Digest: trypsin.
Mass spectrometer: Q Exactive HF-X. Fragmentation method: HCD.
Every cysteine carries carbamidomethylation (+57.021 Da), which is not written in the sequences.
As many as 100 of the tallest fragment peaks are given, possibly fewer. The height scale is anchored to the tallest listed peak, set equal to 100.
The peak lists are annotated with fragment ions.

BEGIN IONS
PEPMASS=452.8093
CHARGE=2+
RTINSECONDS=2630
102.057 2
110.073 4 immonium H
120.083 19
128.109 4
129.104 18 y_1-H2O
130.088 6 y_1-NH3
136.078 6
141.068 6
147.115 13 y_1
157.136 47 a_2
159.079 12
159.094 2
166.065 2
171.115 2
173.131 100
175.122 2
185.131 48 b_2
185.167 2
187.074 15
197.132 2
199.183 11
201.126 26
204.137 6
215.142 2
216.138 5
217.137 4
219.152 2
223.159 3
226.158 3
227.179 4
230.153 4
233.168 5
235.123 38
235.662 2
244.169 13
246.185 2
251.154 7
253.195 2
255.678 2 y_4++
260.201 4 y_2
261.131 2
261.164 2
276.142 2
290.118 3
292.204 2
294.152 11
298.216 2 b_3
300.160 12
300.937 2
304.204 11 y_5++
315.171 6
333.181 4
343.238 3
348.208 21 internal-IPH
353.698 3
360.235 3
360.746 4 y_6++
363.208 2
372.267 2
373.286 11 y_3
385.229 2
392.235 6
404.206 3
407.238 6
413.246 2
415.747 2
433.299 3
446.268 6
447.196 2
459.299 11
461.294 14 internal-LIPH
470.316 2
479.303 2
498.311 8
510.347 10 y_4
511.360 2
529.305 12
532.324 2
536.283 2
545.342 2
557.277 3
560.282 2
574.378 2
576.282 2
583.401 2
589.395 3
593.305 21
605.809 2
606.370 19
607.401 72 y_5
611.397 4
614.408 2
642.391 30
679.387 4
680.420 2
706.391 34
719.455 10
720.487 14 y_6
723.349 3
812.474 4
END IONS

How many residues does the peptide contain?
It contains 8 residues.

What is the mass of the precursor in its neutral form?
The calculation (m/z − 1.00728) × 2 returns 903.604 Da.

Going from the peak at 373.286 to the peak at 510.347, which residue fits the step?
The difference is 137.061, which corresponds to histidine (H), residue mass 137.059.

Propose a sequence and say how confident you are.
ALIPHILK
Probability correct: 99%
Alternatives: none close

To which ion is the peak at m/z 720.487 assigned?
The identity of the m/z 720.487 peak is y_6: the last 6 residues (IPHILK), charge 1+.